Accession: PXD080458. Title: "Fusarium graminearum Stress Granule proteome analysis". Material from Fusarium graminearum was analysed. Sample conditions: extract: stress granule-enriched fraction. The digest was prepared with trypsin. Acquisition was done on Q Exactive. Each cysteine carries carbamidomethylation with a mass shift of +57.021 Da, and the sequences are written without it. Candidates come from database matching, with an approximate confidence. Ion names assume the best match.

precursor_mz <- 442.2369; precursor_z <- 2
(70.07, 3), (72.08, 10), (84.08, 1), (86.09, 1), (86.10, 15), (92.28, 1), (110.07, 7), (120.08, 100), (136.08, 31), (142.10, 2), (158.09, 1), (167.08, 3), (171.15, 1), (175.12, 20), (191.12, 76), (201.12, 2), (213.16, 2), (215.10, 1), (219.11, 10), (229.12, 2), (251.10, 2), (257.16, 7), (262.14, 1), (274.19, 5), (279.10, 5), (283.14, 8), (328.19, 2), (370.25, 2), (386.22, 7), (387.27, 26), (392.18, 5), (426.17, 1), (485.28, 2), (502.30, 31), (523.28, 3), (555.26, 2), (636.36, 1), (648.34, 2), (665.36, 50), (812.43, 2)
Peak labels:
175.12 → y(1) +R
274.19 → y(2) +V
387.27 → y(3) +I
502.30 → y(4) +D
665.36 → y(5) +Y
812.43 → y(6) +F
219.11 → b(2) +AF
158.09 → y(1)-NH3
257.16 → y(2)-NH3
370.25 → y(3)-NH3
485.28 → y(4)-NH3
648.34 → y(5)-NH3
191.12 → a(2)
201.12 → DI-CO internal
213.16 → IV internal
229.12 → DI internal
251.10 → YD-CO internal
279.10 → YD internal
328.19 → DIV internal
392.18 → YDI internal
426.17 → FYD internal
72.08 → imm. V
86.10 → imm. L/I
120.08 → imm. F
136.08 → imm. Y
Suggested sequence: AFYDIVR 0.99
Modified residues: none
Calculated mass: 882.4600 Da
Matched intensity: 91%
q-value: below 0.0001
Protein: Ras-like protein (FUG_LOCUS350215, A0A2H3FRR1)
Location: 163-169